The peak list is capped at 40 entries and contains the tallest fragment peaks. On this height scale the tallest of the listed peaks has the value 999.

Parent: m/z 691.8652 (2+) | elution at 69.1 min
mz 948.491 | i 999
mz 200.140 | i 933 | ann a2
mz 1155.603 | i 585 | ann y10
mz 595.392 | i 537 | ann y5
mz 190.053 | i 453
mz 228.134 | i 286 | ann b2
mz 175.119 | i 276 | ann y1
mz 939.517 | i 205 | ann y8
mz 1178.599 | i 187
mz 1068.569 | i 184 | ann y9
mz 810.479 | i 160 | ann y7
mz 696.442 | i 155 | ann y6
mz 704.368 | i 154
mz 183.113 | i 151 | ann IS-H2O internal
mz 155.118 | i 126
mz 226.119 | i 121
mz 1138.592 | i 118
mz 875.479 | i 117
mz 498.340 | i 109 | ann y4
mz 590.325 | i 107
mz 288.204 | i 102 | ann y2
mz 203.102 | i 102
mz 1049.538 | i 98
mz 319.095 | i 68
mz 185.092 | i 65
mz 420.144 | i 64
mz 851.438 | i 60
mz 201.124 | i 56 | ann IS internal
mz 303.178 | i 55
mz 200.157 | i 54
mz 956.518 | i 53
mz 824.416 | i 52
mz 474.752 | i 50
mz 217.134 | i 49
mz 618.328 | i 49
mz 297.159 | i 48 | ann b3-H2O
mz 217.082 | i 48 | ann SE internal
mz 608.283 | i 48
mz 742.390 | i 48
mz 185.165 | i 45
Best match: NISEENTPPLLR
Estimated probability: 99%
Also possible: n/a
Modified residues: none
Formula: C59H99N17O21
Error: -3.1 ppm
Matched intensity: 53%
Bonds covered: 9 of 11
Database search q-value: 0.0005
Order not shown by the fragments: N1-I2, P9-L10

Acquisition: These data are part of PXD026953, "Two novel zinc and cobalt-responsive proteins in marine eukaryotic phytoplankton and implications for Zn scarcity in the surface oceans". Conditions of this sample: organism: Thalassiosira pseudonana; strain: CCMP1335; material: whole cells; treatment: cobalt added (no zinc); time: log phase; medium: EDTA-buffered trace metal seawater medium. Peptides were produced with trypsin as the protease. Mass spectrometer used: Q Exactive.